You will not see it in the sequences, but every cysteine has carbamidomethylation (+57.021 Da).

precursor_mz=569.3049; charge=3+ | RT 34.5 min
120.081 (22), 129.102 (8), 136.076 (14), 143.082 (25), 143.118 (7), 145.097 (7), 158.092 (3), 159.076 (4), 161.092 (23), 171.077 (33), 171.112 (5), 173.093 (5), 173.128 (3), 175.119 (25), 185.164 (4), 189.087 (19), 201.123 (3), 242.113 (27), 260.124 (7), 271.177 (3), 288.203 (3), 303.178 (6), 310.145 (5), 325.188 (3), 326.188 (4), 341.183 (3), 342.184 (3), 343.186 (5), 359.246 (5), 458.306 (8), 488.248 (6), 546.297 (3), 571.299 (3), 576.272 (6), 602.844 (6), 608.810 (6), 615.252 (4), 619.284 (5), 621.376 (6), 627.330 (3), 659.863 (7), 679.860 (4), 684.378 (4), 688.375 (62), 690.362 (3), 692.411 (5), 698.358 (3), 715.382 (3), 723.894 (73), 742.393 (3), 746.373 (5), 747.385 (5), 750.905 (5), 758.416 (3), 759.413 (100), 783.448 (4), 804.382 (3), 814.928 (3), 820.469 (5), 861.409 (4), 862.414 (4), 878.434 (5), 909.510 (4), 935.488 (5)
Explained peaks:
  759.41 y14(2+)
  723.89 y13(2+)
  688.38 y12(2+)
  171.08 b2-H2O
  242.11 b3-H2O
  143.08 internal-AA
  175.12 y1
  161.09 a2
  189.09 b2
  136.08 immonium Y
  458.31 y4
  260.12 b3
  143.12 internal-VA-CO
  659.86 y11(2+)
  145.10 internal-TA-CO
  621.38 y5
  602.84 y10(2+)
  935.49 y8
  820.47 y7
  173.09 internal-TA
  750.91 y14-NH3(2+)
  171.11 internal-VA
  692.41 y6
  679.86 y12-NH3(2+)
  715.38 y13-NH3(2+)
  271.18 y2-NH3
  288.20 y2
  546.30 y9(2+)
  158.09 y1-NH3
What it could be:
1. STAAGNLRDQAYVALR, 0.99
Modifications: none
Molecular formula: C72H120N24O24
Error: +1.3 ppm
Matched intensity: 75%
Organism: Frankia alni
Residues the ladder does not order: S1-T2, V13-A14

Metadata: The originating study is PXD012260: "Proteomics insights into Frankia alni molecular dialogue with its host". The sample material stems from Frankia alni ACN14a. The sample: strain: ACN14a. Peptides were produced with trypsin as the protease. The measurements were made on Q Exactive.